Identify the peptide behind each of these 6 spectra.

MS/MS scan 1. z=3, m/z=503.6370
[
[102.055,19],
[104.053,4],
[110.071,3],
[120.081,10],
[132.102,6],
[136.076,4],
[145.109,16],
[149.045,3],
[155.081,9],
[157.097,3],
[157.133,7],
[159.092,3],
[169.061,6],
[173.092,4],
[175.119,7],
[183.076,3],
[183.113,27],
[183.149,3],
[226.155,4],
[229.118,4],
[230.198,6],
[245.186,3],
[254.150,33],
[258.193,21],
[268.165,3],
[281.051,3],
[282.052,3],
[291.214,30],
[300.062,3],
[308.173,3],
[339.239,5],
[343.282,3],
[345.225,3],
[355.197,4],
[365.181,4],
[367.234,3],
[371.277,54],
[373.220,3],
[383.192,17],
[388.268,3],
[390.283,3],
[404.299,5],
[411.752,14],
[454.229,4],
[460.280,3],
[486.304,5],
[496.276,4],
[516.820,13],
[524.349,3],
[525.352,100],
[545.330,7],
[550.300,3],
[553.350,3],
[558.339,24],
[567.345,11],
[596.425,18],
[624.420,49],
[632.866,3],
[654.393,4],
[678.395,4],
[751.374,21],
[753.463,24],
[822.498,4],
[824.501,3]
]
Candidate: [iTRAQ4plex]-YLEK[iTRAQ4plex]PITMLL
ID confidence: probable
Modified residues: an iTRAQ 4-plex tag on the N-terminus and an iTRAQ 4-plex tag on K4
Share of listed intensity explained: 19%
Protein: Dihydrolipoyllysine-residue acetyltransferase component of pyruvate dehydrogenase complex, mitochondrial (Dlat, Q8BMF4)
Protein positions: 633-642
Fragment ions: y_1 at 132.102; y_2 at 245.186; b_1 at 308.173; b_3 at 550.300; b_4 at 822.498; b_4^2 at 411.752; b_5^2 at 460.280; b_6^2 at 516.820; b_7^2 at 567.345; b_8^2 at 632.866; b_7-18^2 at 558.339; immonium E at 102.055; immonium M at 104.053; immonium Y at 136.076; whole tag at 145.109

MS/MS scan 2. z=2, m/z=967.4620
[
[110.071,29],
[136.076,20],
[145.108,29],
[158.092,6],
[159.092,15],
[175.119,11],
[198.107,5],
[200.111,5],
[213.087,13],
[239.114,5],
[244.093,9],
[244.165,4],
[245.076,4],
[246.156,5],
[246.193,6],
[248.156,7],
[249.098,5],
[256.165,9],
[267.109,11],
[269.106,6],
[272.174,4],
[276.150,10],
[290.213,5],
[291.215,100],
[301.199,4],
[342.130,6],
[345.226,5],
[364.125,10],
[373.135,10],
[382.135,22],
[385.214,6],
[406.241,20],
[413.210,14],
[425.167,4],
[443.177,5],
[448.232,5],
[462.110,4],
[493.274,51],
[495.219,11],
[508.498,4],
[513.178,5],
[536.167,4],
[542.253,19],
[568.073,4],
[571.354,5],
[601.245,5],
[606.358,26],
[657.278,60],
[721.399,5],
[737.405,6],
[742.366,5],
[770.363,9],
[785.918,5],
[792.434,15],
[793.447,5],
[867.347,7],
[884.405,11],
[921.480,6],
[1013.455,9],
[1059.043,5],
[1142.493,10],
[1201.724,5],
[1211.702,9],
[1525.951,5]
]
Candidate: [iTRAQ4plex]-MHEDINEEWISDK[iTRAQ4plex]
ID confidence: confident
Modified residues: an iTRAQ 4-plex tag on the N-terminus and an iTRAQ 4-plex tag on K13
Share of listed intensity explained: 72%
Protein: NADH-ubiquinone oxidoreductase 75 kDa subunit, mitochondrial (Ndufs1, Q91VD9)
Protein positions: 277-289
Fragment ions: y_1 at 291.215; y_2 at 406.241; y_3 at 493.274; y_4 at 606.358; y_5 at 792.434; y_6 at 921.480; b_1 at 276.150; b_2 at 413.210; b_3 at 542.253; b_4 at 657.278; b_5 at 770.363; b_6 at 884.405; b_7 at 1013.455; b_8 at 1142.493; a_1 at 248.156; a_2 at 385.214; a_5 at 742.366; int(HE-28) at 239.114; int(NE) at 244.093; int(ED) at 245.076; int(HE-18) at 249.098; int(HE) at 267.109; int(HED-18) at 364.125; int(NEE) at 373.135; int(HED) at 382.135; int(HEDI) at 495.219; immonium H at 110.071; immonium W at 159.092; whole tag at 145.108

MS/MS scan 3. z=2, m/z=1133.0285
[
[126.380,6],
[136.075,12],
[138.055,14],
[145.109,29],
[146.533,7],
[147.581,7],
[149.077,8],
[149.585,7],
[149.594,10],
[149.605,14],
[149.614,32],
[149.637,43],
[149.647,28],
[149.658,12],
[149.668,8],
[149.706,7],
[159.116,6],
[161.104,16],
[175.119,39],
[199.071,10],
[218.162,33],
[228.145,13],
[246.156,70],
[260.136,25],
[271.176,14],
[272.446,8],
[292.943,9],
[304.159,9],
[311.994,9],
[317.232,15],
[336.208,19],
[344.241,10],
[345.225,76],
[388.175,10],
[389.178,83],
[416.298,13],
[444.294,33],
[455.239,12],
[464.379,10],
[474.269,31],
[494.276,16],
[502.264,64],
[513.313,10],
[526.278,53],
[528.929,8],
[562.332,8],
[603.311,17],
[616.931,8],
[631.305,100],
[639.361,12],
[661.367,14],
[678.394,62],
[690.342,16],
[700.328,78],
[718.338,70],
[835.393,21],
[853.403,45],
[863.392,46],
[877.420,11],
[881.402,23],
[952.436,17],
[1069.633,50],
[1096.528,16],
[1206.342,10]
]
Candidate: [iTRAQ4plex]-TVVSC[Carbamidomethyl]EGYESSEDQYVLR
ID confidence: probable
Modified residues: an iTRAQ 4-plex tag on the N-terminus and carbamidomethylation on C5
Share of listed intensity explained: 28%
Protein: Store-operated calcium entry-associated regulatory factor (Saraf, Q8R3Q0)
Protein positions: 111-128
Fragment ions: y_1 at 175.119; y_5 at 678.394; y_9 at 1096.528; b_1 at 246.156; b_2 at 345.225; b_3 at 444.294; b_7 at 877.420; y_2-17 at 271.176; y_5-17 at 661.367; b_4-18 at 513.313; a_1 at 218.162; a_2 at 317.232; a_3 at 416.298; immonium Y at 136.075; whole tag at 145.109

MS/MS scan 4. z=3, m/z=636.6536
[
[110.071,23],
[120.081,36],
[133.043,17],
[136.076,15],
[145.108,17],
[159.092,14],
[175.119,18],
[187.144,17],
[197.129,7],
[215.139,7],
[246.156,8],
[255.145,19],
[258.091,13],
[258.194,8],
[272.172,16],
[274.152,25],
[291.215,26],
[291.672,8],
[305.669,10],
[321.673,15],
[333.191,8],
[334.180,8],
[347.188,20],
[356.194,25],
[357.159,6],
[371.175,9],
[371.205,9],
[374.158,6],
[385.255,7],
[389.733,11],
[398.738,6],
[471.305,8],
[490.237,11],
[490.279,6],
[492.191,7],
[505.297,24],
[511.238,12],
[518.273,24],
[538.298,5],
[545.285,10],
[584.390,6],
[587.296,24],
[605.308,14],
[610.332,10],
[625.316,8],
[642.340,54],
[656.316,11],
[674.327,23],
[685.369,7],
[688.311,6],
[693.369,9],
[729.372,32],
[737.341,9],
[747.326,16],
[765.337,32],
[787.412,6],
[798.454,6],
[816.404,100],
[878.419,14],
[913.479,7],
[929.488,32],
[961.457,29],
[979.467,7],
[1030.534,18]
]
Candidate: [iTRAQ4plex]-EPFSC[Carbamidomethyl]LTISSPC[Carbamidomethyl]LPR
ID confidence: confident
Modified residues: an iTRAQ 4-plex tag on the N-terminus, carbamidomethylation on C5 and carbamidomethylation on C12
Share of listed intensity explained: 66%
Protein: Sperm head and tail associated protein (Nsun4, C4P6S0)
Protein positions: 82-96
Fragment ions: y_1 at 175.119; y_2 at 272.172; y_3 at 385.255; y_4 at 545.285; y_5 at 642.340; y_5^2 at 321.673; y_6 at 729.372; y_7 at 816.404; y_8 at 929.488; y_9 at 1030.534; b_1 at 274.152; b_2 at 371.205; b_3 at 518.273; b_4 at 605.308; b_5 at 765.337; b_6 at 878.419; b_7 at 979.467; y_2-17 at 255.145; y_5-17 at 625.316; b_4-18 at 587.296; b_5-18 at 747.326; b_7-18 at 961.457; a_1 at 246.156; a_3 at 490.279; a_5 at 737.341; int(LT-28) at 187.144; int(LT-18) at 197.129; int(LT) at 215.139; int(PC[Carbamidomethyl]) at 258.091; int(PC[Carbamidomethyl]L) at 371.175; int(PFSC[Carbamidomethyl]) at 492.191; immonium F at 120.081; immonium C(cam) at 133.043; whole tag at 145.108

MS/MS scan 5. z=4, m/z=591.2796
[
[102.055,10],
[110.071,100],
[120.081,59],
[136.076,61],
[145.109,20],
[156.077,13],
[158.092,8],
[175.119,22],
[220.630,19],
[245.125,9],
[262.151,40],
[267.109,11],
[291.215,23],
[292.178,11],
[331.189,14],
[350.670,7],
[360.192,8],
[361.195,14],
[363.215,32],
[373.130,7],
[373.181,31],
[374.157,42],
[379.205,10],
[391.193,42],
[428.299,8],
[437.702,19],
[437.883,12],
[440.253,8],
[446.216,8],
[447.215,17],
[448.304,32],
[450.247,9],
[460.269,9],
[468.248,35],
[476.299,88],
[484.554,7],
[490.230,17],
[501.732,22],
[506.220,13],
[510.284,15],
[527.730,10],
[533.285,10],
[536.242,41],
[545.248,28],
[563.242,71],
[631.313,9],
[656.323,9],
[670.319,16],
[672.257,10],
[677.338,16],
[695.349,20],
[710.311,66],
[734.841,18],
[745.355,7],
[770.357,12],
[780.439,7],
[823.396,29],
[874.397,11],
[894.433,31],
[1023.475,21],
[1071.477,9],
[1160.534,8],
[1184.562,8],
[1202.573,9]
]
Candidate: [iTRAQ4plex]-WHYNEQSLHEALFGDESR
ID confidence: confident
Modified residues: an iTRAQ 4-plex tag on the N-terminus
Share of listed intensity explained: 68%
Protein: Armadillo repeat-containing protein 12 (Armc12, Q80X86)
Protein positions: 272-289
Fragment ions: y_1 at 175.119; y_2 at 262.151; y_3 at 391.193; y_4 at 506.220; y_5 at 563.242; y_6 at 710.311; y_7 at 823.396; y_8 at 894.433; y_9 at 1023.475; y_10 at 1160.534; b_1 at 331.189; b_2 at 468.248; b_3 at 631.313; b_4 at 745.355; b_4^2 at 373.181; b_5 at 874.397; b_5^2 at 437.702; b_6^2 at 501.732; b_7^2 at 545.248; b_8 at 1202.573; b_9^2 at 670.319; b_9^3 at 447.215; b_10^2 at 734.841; b_10^3 at 490.230; b_11^2 at 770.357; y_1-17 at 158.092; y_2-17 at 245.125; b_7-18 at 1071.477; b_7-18^2 at 536.242; b_8-18 at 1184.562; a_2 at 440.253; int(HE) at 267.109; immonium E at 102.055; immonium H at 110.071; immonium F at 120.081; immonium Y at 136.076; whole tag at 145.109

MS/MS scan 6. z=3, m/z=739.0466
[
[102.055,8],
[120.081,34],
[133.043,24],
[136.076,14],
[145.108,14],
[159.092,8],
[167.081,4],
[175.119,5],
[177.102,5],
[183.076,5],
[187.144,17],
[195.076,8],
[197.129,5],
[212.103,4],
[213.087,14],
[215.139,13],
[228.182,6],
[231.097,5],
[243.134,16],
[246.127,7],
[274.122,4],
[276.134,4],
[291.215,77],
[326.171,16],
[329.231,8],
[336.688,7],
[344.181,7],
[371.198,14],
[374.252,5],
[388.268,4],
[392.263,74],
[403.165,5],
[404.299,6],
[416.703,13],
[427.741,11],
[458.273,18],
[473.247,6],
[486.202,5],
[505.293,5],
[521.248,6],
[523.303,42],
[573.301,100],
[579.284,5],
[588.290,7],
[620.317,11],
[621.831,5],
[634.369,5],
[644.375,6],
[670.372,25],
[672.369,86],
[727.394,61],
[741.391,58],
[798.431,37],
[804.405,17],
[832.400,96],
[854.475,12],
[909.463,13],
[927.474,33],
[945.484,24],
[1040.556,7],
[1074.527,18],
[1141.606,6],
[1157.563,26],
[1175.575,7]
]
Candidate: [iTRAQ4plex]-ALEDVC[Carbamidomethyl]IETIEAGFMTK[iTRAQ4plex]
ID confidence: confident
Modified residues: an iTRAQ 4-plex tag on the N-terminus, carbamidomethylation on C6 and an iTRAQ 4-plex tag on K17
Share of listed intensity explained: 81%
Protein: Isocitrate dehydrogenase [NADP] cytoplasmic (Idh1, O88844)
Protein positions: 358-374
Fragment ions: y_1 at 291.215; y_2 at 392.263; y_3 at 523.303; y_4 at 670.372; y_5 at 727.394; y_6 at 798.431; y_7 at 927.474; y_8 at 1040.556; y_9 at 1141.606; b_2 at 329.231; b_3 at 458.273; b_4 at 573.301; b_5 at 672.369; b_6 at 832.400; b_7 at 945.484; b_8 at 1074.527; b_9 at 1175.575; y_2-18 at 374.252; y_3-18 at 505.293; y_7-18 at 909.463; b_9-18 at 1157.563; a_5 at 644.375; a_6 at 804.405; int(TI-28) at 187.144; int(TI-18) at 197.129; int(ET-18) at 213.087; int(TI) at 215.139; int(ET) at 231.097; int(LE) at 243.134; int(C[Carbamidomethyl]I-28) at 246.127; int(C[Carbamidomethyl]I) at 274.122; int(AGF) at 276.134; int(IET-18) at 326.171; int(IET) at 344.181; int(C[Carbamidomethyl]IE) at 403.165; immonium E at 102.055; immonium F at 120.081; immonium C(cam) at 133.043; whole tag at 145.108

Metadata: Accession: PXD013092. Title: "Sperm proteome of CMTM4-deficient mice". The sample was obtained from Mus musculus. Conditions of this sample: material: sperm; itraq mix: Cmtm4 knockout and wild type. Enzymatic digestion was performed using trypsin. Data were collected on Q Exactive.